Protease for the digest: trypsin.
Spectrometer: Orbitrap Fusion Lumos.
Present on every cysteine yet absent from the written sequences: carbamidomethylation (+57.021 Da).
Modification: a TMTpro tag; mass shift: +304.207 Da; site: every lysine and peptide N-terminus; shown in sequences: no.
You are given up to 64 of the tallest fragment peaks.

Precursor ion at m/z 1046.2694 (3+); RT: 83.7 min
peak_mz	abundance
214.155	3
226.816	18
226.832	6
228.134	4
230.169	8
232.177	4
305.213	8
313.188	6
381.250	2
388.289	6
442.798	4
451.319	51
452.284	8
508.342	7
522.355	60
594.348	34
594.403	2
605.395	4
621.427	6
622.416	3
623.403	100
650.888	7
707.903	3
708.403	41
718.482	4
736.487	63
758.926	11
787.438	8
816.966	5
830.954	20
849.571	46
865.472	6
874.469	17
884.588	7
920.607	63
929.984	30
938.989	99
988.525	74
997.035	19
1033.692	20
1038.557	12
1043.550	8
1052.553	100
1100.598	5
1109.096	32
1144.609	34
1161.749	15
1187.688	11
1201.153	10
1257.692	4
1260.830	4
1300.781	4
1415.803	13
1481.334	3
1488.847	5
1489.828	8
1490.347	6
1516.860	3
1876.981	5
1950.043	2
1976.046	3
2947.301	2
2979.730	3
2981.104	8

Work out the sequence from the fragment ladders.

At charge 3+, a precursor m/z of 1046.2694 gives a neutral mass of 3135.786 Da.

We read the y series from the C-terminus, starting from water plus a proton (19.018):
y1 451.319: +432.301 = K(+304.21)
y2 522.355: +71.036 = A
y3 623.403: +101.048 = T
y4 736.487: +113.084 = L/I
y5 849.571: +113.084 = L/I
y6 920.607: +71.036 = A
y7 1033.692: +113.085 = L/I
y8 1161.749: +128.057 = Q
Delta (MH+ - last y): 1975.04 = a gap of unknown composition

b series read N-terminus first; origin at a proton (1.007):
b1 452.284: +451.277 = F with the terminal +304.21
b2 884.588: +432.304 = K(+304.21)
b(n) 1187.688: +303.100 = a gap of unknown composition
b(n) 1300.781: +113.093 = L/I
b(n) 1415.803: +115.022 = D
b(n) 1876.981: +461.178 = a gap of unknown composition
b(n) 1976.046: +99.065 = V

From these steps alone: FK[303.100 Da]LD[461.178 Da]VQLALLTAK. I and L are not distinguished.

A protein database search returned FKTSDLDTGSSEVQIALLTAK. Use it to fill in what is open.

TSD accounts for the 303.100 gap (calc. 303.107).
TGSSE accounts for the 461.178 gap (calc. 461.176).
The peptide's calculated mass is 3135.785 Da.

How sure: 0.99
What each peak is:
ion	m/z
y1	451.319
y2	522.355
y3	623.403
y4	736.487
y5	849.571
y6	920.607
y7	1033.692
y8	1161.749
b1	452.284
b2	884.588
b2^2+	442.798
b5	1187.688
b5^2+	594.348
b6	1300.781
b6^2+	650.888
b7	1415.803
b7^2+	708.403
b8^2+	758.926
b9^2+	787.438
b10^2+	830.954
b11^2+	874.469
b12	1876.981
b12^2+	938.989
b13	1976.046
b13^2+	988.525
b14^2+	1052.553
b15^2+	1109.096
b16^2+	1144.609
b17^2+	1201.153
b18^2+	1257.692
y3-H2O	605.395
y4-H2O	718.482
y7-H2O^2+	508.342
b11-H2O^2+	865.472
b12-H2O^2+	929.984
b14-H2O^2+	1043.550
internal-VQ	228.134
internal-QIA	313.188
cleaved tag	305.213